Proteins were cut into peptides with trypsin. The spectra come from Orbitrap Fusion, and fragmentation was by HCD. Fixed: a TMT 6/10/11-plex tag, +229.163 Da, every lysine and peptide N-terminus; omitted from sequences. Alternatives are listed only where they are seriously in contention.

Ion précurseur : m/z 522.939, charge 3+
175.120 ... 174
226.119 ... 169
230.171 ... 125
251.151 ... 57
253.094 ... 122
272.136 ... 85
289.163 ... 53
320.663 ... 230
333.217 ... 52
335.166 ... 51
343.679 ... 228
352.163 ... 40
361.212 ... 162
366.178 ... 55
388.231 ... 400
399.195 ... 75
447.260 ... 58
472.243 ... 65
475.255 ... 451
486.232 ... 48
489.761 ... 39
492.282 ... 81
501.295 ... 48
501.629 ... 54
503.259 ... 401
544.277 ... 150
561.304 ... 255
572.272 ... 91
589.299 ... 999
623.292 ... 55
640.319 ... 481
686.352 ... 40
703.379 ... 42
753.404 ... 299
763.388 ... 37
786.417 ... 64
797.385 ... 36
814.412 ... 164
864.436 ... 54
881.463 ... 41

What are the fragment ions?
[(175.120, "y1"), (226.119, "int PQ"), (230.171, "whole tag"), (251.151, "int LH"), (253.094, "int HD"), (272.136, "y2-NH3"), (289.163, "y2"), (320.663, "y5 2+"), (333.217, "a1"), (352.163, "int HDV"), (361.212, "b1"), (366.178, "int LHD"), (388.231, "y3"), (447.260, "a2"), (475.255, "b2"), (486.232, "y4-NH3"), (489.761, "y8 2+"), (503.259, "y4"), (561.304, "a3"), (572.272, "b3-NH3"), (589.299, "b3"), (623.292, "y5-NH3"), (640.319, "y5"), (686.352, "b4"), (753.404, "y6"), (786.417, "a5"), (797.385, "b5-NH3"), (814.412, "b5"), (864.436, "y7-NH3"), (881.463, "y7")]

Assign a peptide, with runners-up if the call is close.
MNNPQLHDVNR - near certain

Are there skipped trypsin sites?
It has none.

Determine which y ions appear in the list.
y1, y2, y3, y4, y5, y6, y7 and y8.

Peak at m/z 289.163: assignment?
The peak at m/z 289.163 is y2: the last 2 residues (NR), charge 1+.

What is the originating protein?
Sorting nexin (SH3PX1, Q9NCC3), residues 501 to 511.